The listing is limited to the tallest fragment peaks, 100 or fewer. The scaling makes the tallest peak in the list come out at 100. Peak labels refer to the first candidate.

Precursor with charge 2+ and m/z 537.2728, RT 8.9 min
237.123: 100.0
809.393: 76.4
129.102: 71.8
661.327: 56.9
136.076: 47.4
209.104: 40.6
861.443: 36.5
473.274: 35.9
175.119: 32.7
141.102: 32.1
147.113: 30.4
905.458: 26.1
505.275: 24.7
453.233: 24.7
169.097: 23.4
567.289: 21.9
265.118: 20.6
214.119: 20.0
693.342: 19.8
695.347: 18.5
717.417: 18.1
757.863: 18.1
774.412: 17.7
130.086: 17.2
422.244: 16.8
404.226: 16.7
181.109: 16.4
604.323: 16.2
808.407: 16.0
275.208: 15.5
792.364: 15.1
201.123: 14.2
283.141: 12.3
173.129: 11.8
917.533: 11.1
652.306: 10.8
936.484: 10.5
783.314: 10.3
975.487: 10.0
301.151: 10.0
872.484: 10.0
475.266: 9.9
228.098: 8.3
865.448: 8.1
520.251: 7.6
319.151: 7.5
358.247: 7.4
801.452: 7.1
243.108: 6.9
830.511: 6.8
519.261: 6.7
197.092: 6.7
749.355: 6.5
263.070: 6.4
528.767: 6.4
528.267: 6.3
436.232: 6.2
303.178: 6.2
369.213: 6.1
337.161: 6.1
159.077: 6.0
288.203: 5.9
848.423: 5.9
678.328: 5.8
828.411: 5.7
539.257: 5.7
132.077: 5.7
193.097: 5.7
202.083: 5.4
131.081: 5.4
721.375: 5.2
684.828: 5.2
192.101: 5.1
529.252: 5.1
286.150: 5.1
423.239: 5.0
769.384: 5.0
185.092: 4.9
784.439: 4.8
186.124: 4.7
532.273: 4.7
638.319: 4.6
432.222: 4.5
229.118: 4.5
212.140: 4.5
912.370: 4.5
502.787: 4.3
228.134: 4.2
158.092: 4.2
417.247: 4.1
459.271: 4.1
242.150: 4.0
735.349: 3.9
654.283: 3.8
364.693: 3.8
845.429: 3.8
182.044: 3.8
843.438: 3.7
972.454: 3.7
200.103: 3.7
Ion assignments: 147.113 (y1 +K), 275.208 (y2 +K), 422.244 (y3 +M[+15.9949]), 638.319 (y5 +TD), 865.448 (y7 +QV), 936.484 (y8 +A), 209.104 (b2 +HA), 337.161 (b3 +Q), 436.232 (b4 +V), 652.306 (b6 +TD), 129.102 (y1-H2O), 130.086 (y1-NH3), 358.247 (y3-CH4SO), 473.274 (y4-CH4SO), 519.261 (y4-H2O), 801.452 (y7-CH4SO), 848.423 (y7-NH3), 872.484 (y8-CH4SO), 319.151 (b3-H2O), 520.251 (b5-NH3), 181.109 (a2), 505.275 (precursor-CH4SO²⁺), 528.267 (precursor-H2O²⁺), 528.767 (precursor-NH3²⁺)
Candidate peptides:
#1 HAQVTDM[+15.9949]KK: very strong, 99%
Mods: oxidation on M7; Formula: C44H76N14O15S; Mass error: -2.3 ppm; Matched intensity: 28%; Bond coverage: 7 of 8; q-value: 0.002; Order taken from the database: T5-D6

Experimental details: Single run from the rat cardiomyoblast cell line H9c2, labelled GA. Conditions of this sample: strain: H9c2. Cleavage enzyme: trypsin. The peptide ions were fragmented by HCD.